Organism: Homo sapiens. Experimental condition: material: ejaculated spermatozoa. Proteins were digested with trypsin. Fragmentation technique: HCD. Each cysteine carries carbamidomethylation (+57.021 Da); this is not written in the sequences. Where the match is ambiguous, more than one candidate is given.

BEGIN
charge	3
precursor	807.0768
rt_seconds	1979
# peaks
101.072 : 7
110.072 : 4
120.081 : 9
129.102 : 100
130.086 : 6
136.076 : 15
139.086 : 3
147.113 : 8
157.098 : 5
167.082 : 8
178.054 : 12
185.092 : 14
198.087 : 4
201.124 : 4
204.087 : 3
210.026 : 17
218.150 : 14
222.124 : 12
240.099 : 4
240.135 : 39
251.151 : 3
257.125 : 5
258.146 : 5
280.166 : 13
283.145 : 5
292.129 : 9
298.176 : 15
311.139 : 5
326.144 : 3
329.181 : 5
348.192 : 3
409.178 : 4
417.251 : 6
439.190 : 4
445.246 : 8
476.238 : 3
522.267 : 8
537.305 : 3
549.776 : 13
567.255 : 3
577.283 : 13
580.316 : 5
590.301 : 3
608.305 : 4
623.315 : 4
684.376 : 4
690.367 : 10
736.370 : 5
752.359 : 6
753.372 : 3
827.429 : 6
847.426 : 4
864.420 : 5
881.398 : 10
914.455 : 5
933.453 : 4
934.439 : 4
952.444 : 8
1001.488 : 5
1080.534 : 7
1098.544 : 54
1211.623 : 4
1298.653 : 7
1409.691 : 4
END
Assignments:
ion	m/z
y1 +K	147.113
y2 +A	218.150
y4 +EE	476.238
y5 +T	577.283
y6 +L	690.367
y7 +H	827.429
y8 +S	914.455
y9 +S	1001.488
y10 +P	1098.544
y10²⁺	549.776
y11 +L	1211.623
y12 +S	1298.653
b2 +EK	258.146
y1-H2O	129.102
y1-NH3	130.086
y2-NH3	201.124
y3-H2O	329.181
y10-H2O	1080.534
y13-NH3	1409.691
b2-H2O	240.135
b5-H2O	537.305
b6-H2O	684.376
b7-H2O	847.426
int PS-CO	157.098
int PS-H2O	167.082
int PS	185.092
int HL	251.151
int QQ	257.125
int PSI-H2O	280.166
int FY-CO	283.145
int YQ	292.129
int PSI	298.176
int FY	311.139
int SIF	348.192
int PSIF	445.246
int PSSHL	522.267
int FYQQ	567.255
int PSIFY	608.305
int PSSHLT	623.315
int PSIFYQ	736.370
immonium Q	101.072
immonium H	110.072
immonium F	120.081
immonium Y	136.076
Leading candidate: EKPSIFYQQSLPSSHLTEEAK (confidence 99%)
Monoisotopic mass: 2418.2067 Da; Mass error: +0.8 ppm; Source protein: Centrosome-associated protein ALMS1 (ALMS1, Q8TCU4); Position in protein: 1291-1311; Organism: Homo sapiens; Neutral mass: 2418.209 Da; Order not fixed by the main ion series: E1-K2, P3-Q9